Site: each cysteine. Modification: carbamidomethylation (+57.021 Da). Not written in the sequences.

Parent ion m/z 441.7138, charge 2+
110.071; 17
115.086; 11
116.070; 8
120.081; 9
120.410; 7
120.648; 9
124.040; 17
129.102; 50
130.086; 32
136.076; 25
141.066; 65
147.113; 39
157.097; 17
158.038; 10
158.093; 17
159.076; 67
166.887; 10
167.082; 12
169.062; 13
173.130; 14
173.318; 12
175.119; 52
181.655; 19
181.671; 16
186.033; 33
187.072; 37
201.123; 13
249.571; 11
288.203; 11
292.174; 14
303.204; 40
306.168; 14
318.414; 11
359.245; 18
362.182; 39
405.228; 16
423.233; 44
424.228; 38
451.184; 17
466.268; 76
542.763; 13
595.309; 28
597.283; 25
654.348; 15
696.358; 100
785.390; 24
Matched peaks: [(147.113, "y1 +K"), (303.204, "y3 +GV"), (466.268, "y4 +Y"), (595.309, "y5 +E"), (696.358, "y6 +T"), (187.072, "b2 +GE"), (129.102, "y1-18"), (130.086, "y1-17"), (169.062, "b2-18"), (159.076, "a2"), (451.184, "int(TEYG)"), (136.076, "immonium Y")]
Proposed peptide: GETEYGVK
Probability correct: 99%
Could also be: none in contention
Elemental formula: C38H59N9O15
Precursor mass error: -0.0 ppm
Backbone bonds with an ion: 5 of 7
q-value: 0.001

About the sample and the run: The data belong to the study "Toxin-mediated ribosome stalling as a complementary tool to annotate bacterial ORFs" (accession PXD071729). Source organism: Mycobacterium tuberculosis H37Rv. The protease used was trypsin. Recorded on Orbitrap Eclipse.